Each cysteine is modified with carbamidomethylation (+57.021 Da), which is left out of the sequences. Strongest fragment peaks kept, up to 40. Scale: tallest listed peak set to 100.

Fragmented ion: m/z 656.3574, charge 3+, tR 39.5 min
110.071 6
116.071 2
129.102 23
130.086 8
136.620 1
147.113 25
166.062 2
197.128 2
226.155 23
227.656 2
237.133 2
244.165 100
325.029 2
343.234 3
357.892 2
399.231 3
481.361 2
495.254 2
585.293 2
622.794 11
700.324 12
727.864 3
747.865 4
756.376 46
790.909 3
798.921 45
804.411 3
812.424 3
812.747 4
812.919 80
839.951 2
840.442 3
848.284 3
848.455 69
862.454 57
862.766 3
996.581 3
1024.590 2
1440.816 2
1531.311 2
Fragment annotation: 129.102 y1-H2O, 130.086 y1-NH3, 147.113 y1, 197.128 internal-VP, 226.155 y2-H2O, 244.165 y2, 343.234 y3, 399.231 b3, 585.293 b5, 622.794 b11 2+, 700.324 b6, 727.864 b13 2+, 747.865 b14-NH3 2+, 756.376 b14 2+, 804.411 b15-NH3 2+, 812.919 b15 2+, 840.442 y16-H2O 2+, 862.454 b16 2+
Shortlist:
1. RLEGEDSARETPIGLVPK (high, 99%)
Calculated mass: 1966.0484 Da
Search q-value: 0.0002
Source protein: Phosphoenolpyruvate carboxykinase [GTP], mitochondrial (PCK2, Q16822)
Location: 561-578
Stretches of unproven order: R1-E3, G4-E5, S7-T11, P12-I13

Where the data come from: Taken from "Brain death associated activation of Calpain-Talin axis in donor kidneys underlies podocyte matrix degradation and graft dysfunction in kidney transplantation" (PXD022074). The sample derives from Homo sapiens. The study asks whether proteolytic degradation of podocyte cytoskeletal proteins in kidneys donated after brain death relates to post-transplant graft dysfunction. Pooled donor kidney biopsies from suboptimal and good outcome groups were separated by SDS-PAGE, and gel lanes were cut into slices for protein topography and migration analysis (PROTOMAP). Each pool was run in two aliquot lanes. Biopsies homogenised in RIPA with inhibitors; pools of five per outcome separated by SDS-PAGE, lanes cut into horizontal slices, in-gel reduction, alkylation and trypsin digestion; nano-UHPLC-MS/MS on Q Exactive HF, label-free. Sample conditions: run type: fraction series; material: kidney cortex biopsy, pooled; fraction: gel slice 11. For digestion, trypsin was used. The peptides were measured on Q Exactive HF.